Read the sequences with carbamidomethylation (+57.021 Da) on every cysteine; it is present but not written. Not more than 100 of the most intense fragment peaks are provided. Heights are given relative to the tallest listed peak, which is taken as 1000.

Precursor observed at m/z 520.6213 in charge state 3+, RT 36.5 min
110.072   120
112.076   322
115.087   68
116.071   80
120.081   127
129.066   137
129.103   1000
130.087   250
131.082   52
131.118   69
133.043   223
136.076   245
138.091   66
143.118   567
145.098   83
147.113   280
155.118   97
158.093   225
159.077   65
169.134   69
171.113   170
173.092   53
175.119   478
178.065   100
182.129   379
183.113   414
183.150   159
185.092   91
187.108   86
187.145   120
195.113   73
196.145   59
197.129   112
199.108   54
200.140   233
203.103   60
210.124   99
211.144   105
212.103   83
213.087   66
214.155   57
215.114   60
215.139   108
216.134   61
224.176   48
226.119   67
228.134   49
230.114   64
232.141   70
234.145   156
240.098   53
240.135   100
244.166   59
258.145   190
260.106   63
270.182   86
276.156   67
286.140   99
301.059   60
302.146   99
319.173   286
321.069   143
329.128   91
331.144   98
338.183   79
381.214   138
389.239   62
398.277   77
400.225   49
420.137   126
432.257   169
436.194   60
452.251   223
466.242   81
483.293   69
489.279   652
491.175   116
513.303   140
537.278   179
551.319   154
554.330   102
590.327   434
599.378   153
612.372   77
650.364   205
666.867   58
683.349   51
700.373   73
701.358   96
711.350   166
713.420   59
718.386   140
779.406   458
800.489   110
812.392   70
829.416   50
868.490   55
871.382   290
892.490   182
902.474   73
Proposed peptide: VAKVDVTEQTGLSGR [0.99]
Modified residues: none
Error: +6.8 ppm
Explained intensity: 29%
Bonds covered: 12 of 14
Neutral mass: 1558.842 Da
Residues the ladder does not order: V1-A2, K3-V4
Ion assignments: 143.12: a2+, 158.09: y1-NH3+, 171.11: b2+, 175.12: y1+, 215.11: y2-NH3+, 232.14: y2+, 240.14: GLS-H2O internal, 258.15: GLS internal, 302.15: y3-NH3+, 319.17: y3+, 398.28: b4+, 432.26: y4+, 489.28: y5+, 513.30: b5+, 590.33: y6+, 612.37: b6+, 700.37: y7-H2O+, 701.36: y7-NH3+, 713.42: b7+, 718.39: y7+, 829.42: y8-H2O+

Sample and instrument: The sample comes from Mus musculus. Digestion of the proteins employed trypsin. MS instrument: Q Exactive HF | fragmentation: HCD.